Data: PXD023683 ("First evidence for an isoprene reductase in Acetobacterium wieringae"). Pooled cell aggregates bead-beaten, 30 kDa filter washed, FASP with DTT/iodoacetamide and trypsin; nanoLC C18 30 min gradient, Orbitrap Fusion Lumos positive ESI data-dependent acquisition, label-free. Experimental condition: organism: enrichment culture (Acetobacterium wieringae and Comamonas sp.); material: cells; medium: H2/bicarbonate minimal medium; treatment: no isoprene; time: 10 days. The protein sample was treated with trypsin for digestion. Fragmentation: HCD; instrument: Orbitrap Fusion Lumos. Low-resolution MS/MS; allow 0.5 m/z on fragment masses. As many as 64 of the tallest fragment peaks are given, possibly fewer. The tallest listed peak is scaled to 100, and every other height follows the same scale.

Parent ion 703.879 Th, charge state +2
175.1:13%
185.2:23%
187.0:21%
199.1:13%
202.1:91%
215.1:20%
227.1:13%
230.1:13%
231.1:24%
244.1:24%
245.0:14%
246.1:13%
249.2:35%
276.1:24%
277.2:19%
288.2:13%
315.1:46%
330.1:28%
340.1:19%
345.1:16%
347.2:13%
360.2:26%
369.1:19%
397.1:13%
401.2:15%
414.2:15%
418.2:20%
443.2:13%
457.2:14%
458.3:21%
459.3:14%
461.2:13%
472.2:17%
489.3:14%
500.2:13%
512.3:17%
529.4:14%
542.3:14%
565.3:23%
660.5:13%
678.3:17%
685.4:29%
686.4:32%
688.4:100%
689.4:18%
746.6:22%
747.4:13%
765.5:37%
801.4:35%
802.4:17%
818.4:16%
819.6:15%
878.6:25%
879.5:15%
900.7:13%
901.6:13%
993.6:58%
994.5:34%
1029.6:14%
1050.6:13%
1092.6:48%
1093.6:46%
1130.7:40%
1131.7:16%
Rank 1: SNIVDLSLFAAEK, probability 99%
Modified residues: none
Formula: C63H103N15O21
Matched intensity: 38%
Bond coverage: 11 of 12
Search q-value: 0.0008
Neutral mass: 1405.743 Da
Residues whose order the peaks leave open: E12-K13
Annotation:
m/z 185.2: b(2)-17
m/z 202.1: b(2)
m/z 276.1: y(2)
m/z 315.1: b(3)
m/z 347.2: y(3)
m/z 397.1: b(4)-17
m/z 401.2: y(4)-17
m/z 414.2: b(4)
m/z 418.2: y(4)
m/z 512.3: b(5)-17
m/z 529.4: b(5)
m/z 565.3: y(5)
m/z 660.5: y(12)^2+
m/z 678.3: y(6)
m/z 765.5: y(7)
m/z 878.6: y(8)
m/z 879.5: y(8) isotope
m/z 993.6: y(9)
m/z 994.5: y(9) isotope
m/z 1092.6: y(10)